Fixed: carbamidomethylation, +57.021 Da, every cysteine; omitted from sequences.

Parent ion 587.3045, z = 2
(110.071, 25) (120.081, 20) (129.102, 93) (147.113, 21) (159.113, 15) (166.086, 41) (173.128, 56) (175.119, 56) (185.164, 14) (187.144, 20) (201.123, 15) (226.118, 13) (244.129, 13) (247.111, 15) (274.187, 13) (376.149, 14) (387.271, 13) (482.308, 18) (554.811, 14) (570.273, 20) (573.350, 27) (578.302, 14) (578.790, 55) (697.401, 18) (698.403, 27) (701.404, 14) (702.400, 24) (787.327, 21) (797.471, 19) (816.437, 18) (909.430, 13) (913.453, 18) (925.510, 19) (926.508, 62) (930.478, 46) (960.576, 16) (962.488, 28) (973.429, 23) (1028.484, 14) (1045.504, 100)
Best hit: KDNNEWLVR (0.99)
Modified residues: none
Formula: C51H80N16O16
Calculated monoisotopic mass: 1172.5938 Da
Precursor mass error: +0.5 ppm
Neutral mass: 1172.594 Da
Order taken from the database: N4-E5
Assigned peaks: 175.119 (y1), 274.187 (y2), 387.271 (y3), 573.350 (y4), 816.437 (y6), 930.478 (y7), 1045.504 (y8), 244.129 (b2), 913.453 (y7-NH3), 1028.484 (y8-NH3), 226.118 (b2-H2O), 578.302 (parent-H2O²⁺), 578.790 (parent-NH3²⁺)

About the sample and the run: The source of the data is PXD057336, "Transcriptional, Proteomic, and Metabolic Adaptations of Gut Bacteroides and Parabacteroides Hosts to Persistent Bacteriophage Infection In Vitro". Proteins were subjected to digestion with trypsin. Instrument: Orbitrap Exploris 480; fragmentation: HCD.